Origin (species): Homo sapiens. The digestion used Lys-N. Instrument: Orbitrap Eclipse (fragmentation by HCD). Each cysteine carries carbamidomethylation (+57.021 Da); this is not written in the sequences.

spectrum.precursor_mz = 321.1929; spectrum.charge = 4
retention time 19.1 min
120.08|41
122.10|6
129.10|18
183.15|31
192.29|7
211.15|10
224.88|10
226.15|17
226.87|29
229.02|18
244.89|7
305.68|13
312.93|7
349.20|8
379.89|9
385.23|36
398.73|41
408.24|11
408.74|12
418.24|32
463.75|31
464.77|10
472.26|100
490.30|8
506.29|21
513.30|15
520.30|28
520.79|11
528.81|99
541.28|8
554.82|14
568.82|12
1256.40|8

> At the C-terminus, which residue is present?
That is glutamine (Q).

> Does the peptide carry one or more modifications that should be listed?
No modifications to list.

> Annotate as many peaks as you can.
| m/z | ion |
|---|---|
| 120.08 | Imm-F |
| 183.15 | int. PL-CO |
| 211.15 | int. PL |
| 226.15 | b2 |
| 349.20 | y5^2 |
| 385.23 | y9^3 |
| 398.73 | y6^2 |
| 463.75 | y7-NH3^2 |
| 472.26 | y7^2 |
| 528.81 | y8^2 |
| 541.28 | y4 |
| 568.82 | y9-NH3^2 |

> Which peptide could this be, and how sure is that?
KPLFVRHRTQ, 99%

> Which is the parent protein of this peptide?
Putative cytochrome b-c1 complex subunit Rieske-like protein 1 (UQCRFS1P1, P0C7P4), residues 181 to 190 (not unique: other genes encoding it, 1).

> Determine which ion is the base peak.
You are looking at y7^2 at m/z 472.26, which corresponds to the last 7 residues (FVRHRTQ), charge 2+.

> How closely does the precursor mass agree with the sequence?
Against the calculated m/z of 321.1939, the error is -3.2 ppm.